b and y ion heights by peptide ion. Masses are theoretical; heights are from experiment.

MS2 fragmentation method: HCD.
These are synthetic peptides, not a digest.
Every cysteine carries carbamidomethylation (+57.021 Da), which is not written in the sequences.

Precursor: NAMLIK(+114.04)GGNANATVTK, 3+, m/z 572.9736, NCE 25
147.113 120 y(1)
186.087 420 b(2)
248.160 140 y(2)
317.128 360 b(3)
347.229 60 y(3)
430.212 210 b(4)
448.277 100 y(4)
466.743 70 y(10)^2+
519.314 80 y(5)
543.296 80 b(5)
587.812 829 y(11)^2+
633.357 170 y(6)
644.354 999 y(12)^2+
700.896 749 y(13)^2+
704.394 130 y(7)
735.380 50 b(14)^2+
766.417 899 y(14)^2+
801.935 130 y(15)^2+
818.437 50 y(8)
875.458 100 y(9)
899.477 50 b(8)
932.480 539 y(10)
1174.617 120 y(11)

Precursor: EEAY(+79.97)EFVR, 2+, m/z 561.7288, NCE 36
175.119 799 y(1)
259.092 150 b(2)
274.187 370 y(2)
330.130 20 b(3)
421.256 689 y(3)
432.686 230 y(6)^2+
550.298 999 y(4)
793.328 989 y(5)
864.365 999 y(6)
993.408 20 y(7)

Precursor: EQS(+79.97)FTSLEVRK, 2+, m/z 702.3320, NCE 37
147.113 100 y(1)
258.108 90 b(2)
303.214 180 y(2)
366.224 30 y(6)^2+
402.282 490 y(3)
416.748 40 y(7)^2+
531.325 430 y(4)
731.441 999 y(6)
832.489 999 y(7)
979.557 320 y(8)
1146.555 30 y(9)

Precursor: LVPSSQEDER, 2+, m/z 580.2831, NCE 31
175.119 30 y(1)
213.160 70 b(2)
304.162 150 y(2)
419.188 20 y(3)
474.207 999 y(8)^2+
548.231 40 y(4)
676.290 30 y(5)
763.322 180 y(6)
850.354 230 y(7)
947.406 450 y(8)

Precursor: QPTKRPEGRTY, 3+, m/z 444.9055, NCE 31
361.677 10 y(6)^2+
439.230 999 y(3)
439.728 50 y(7)^2+
496.251 20 y(4)
503.775 40 y(8)^2+
554.299 100 y(9)^2+
602.825 20 y(10)^2+
722.347 20 y(6)

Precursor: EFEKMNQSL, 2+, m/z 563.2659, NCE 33
132.102 999 y(1)
219.134 969 y(2)
277.118 190 b(2)
406.161 70 b(3)
665.296 80 b(5)
720.371 340 y(6)
779.339 330 b(6)
849.413 470 y(7)
907.398 130 b(7)
994.430 70 b(8)

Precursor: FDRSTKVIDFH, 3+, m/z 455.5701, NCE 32
156.077 999 y(1)
263.103 30 b(2)
303.145 480 y(2)
304.145 70 b(5)^2+
368.193 80 b(6)^2+
379.713 10 y(6)^2+
417.727 210 b(7)^2+
418.172 260 y(3)
419.204 50 b(3)
474.269 30 b(8)^2+
506.236 50 b(4)
531.256 340 y(4)
531.783 50 b(9)^2+
607.283 200 b(5)
609.317 40 y(10)^2+
630.325 140 y(5)
735.378 430 b(6)
834.447 50 b(7)
1062.558 10 b(9)

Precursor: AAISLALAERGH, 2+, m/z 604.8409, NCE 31
143.081 80 b(2)
156.077 330 y(1)
213.098 50 y(2)
256.166 180 b(3)
341.685 20 y(6)^2+
343.198 280 b(4)
369.199 70 y(3)
377.204 60 y(7)^2+
433.746 70 y(8)^2+
456.282 100 b(5)
477.262 230 y(9)^2+
498.242 170 y(4)
527.319 130 b(6)
533.804 180 y(10)^2+
569.279 599 y(5)
640.403 20 b(7)
682.363 679 y(6)
753.400 999 y(7)
866.484 290 y(8)
953.516 609 y(9)
996.584 30 b(10)
1053.605 70 b(11)
1066.600 50 y(10)

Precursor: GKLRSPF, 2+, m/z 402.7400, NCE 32
166.086 70 y(1)
186.124 160 b(2)
263.139 160 y(2)
271.674 30 b(5)^2+
299.208 30 b(3)
320.200 30 b(6)^2+
350.171 60 y(3)
374.229 60 y(6)^2+
455.309 40 b(4)
506.272 210 y(4)
542.341 70 b(5)
619.356 999 y(5)

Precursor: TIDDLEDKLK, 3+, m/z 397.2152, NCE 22
147.113 30 y(1)
215.139 100 b(2)
252.163 20 y(4)^2+
260.197 20 y(2)
373.226 90 y(6)^2+
388.292 30 y(3)
430.740 70 y(7)^2+
445.193 30 b(4)
488.253 999 y(8)^2+
503.319 70 y(4)
544.795 190 y(9)^2+
632.361 90 y(5)
745.445 50 y(6)
860.472 10 y(7)
975.499 10 y(8)

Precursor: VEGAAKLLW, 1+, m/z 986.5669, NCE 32
229.118 90 b(2)
286.140 160 b(3)
357.177 190 b(4)
428.214 250 b(5)
556.309 220 b(6)
559.360 190 y(4)
669.393 999 b(7)
758.456 70 y(7)
782.477 480 b(8)

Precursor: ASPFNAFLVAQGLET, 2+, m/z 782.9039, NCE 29
120.066 294 y(1)
159.076 78 b(2)
249.108 588 y(2)
256.129 59 b(3)
362.192 78 y(3)
403.198 98 b(4)
419.214 196 y(4)
517.241 372 b(5)
547.272 431 y(5)
588.278 529 b(6)
618.309 999 y(6)
717.378 372 y(7)
735.346 353 b(7)
848.430 529 b(8)
947.499 568 b(9)
977.530 59 y(9)
1018.536 176 b(10)
1146.594 118 b(11)
1203.616 372 b(12)
1316.700 59 b(13)

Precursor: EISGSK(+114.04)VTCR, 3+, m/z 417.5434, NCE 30
175.119 140 y(1)
218.602 40 y(3)^2+
243.134 30 b(2)
268.136 20 y(4)^2+
335.150 190 y(2)
389.205 90 y(5)^2+
432.721 180 y(6)^2+
436.197 999 y(3)
461.232 80 y(7)^2+
474.219 70 b(5)
504.748 130 y(8)^2+
535.266 709 y(4)
777.404 70 y(5)
864.436 30 y(6)

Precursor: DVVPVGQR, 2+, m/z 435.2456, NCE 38
175.119 220 y(1)
215.103 400 b(2)
278.664 170 y(5)^2+
360.199 230 y(3)
459.267 220 y(4)
556.320 999 y(5)
655.389 150 y(6)